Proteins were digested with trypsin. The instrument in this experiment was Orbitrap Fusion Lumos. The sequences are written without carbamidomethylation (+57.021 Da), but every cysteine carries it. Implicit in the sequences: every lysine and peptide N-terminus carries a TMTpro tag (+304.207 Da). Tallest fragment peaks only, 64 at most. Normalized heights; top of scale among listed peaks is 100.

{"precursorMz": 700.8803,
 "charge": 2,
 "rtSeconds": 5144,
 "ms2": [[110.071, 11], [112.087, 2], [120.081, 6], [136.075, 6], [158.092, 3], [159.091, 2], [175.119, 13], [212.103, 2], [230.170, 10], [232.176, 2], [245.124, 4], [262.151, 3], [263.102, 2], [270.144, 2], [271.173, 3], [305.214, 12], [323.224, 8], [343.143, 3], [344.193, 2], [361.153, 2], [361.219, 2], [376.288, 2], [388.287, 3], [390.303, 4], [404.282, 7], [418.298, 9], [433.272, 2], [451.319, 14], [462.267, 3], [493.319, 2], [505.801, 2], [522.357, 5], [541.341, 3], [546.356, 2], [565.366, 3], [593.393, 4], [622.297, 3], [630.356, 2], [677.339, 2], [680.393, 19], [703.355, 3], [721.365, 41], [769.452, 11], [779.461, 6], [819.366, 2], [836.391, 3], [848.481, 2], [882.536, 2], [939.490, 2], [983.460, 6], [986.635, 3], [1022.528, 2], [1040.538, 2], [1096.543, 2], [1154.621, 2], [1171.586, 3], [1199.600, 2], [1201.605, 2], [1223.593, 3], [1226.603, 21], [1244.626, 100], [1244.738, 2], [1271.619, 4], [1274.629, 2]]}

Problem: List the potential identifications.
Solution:
- LFDVCTVSR (prob. 0.99)

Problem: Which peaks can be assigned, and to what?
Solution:
mz,ion
175.119,y1
262.151,y2
361.219,y3
462.267,y4
622.297,y5
721.365,y6
836.391,y7
983.460,y8
418.298,b1
565.366,b2
680.393,b3
779.461,b4
939.490,b5
1040.538,b6
158.092,y1-NH3
245.124,y2-NH3
344.193,y3-NH3
703.355,y6-H2O
819.366,y7-NH3
1022.528,b6-H2O
390.303,a1
343.143,internal-VCT-H2O
361.153,internal-VCT
112.087,R-NH3 immonium
120.081,F immonium
305.214,cleaved tag

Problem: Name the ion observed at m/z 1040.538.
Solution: m/z 1040.538, ion b6, the first 6 residues (LFDVCT), charge 1+.